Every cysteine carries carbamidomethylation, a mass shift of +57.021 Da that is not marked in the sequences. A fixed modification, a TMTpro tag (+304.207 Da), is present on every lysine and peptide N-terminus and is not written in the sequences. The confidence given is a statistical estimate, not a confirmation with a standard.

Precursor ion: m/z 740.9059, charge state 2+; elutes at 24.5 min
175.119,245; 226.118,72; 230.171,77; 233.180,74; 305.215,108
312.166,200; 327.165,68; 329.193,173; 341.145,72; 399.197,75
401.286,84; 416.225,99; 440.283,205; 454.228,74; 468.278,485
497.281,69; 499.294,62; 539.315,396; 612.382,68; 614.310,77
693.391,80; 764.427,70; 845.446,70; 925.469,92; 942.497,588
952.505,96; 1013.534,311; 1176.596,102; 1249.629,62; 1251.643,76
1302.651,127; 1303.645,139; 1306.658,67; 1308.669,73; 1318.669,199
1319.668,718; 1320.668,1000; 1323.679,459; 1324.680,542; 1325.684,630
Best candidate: YAPGATSISPGR
How sure: 0.99
Other candidates: -
Modifications: only the fixed ones
Molecular formula: C59[13C]7H106N16[15N]2O20
Calculated monoisotopic mass: 1479.8006 Da
Mass error: -2.3 ppm
Backbone bonds with an ion: 9 of 11
Source protein: Sacsin (SACS, Q9NZJ4)
Residues: 2654-2665
Organism: Homo sapiens
Neutral mass: 1479.797 Da
Order not shown by the fragments: T6-S7, P10-G11
Interpreted peaks:
175.119,245 y1; 226.118,72 internal APG; 230.171,77 unknown; 233.180,74 unknown; 305.215,108 tag ion
312.166,200 y3-NH3; 327.165,68 internal PGAT; 329.193,173 y3; 341.145,72 unknown; 399.197,75 y4-NH3
401.286,84 unknown; 416.225,99 y4; 440.283,205 a1; 454.228,74 unknown; 468.278,485 b1
497.281,69 unknown; 499.294,62 unknown; 539.315,396 b2; 612.382,68 unknown; 614.310,77 unknown
693.391,80 b4; 764.427,70 b5; 845.446,70 y9; 925.469,92 y10-NH3; 942.497,588 y10
952.505,96 b7; 1013.534,311 y11; 1176.596,102 unknown; 1249.629,62 unknown; 1251.643,76 unknown
1302.651,127 unknown; 1303.645,139 unknown; 1306.658,67 unknown; 1308.669,73 unknown; 1318.669,199 unknown
1319.668,718 unknown; 1320.668,1000 unknown; 1323.679,459 unknown; 1324.680,542 unknown; 1325.684,630 unknown

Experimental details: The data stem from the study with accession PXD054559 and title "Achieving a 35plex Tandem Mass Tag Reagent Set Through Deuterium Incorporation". Taxon: Homo sapiens. Experimental condition: material: cells. The sample was digested using trypsin. Spectra were acquired by HCD fragmentation.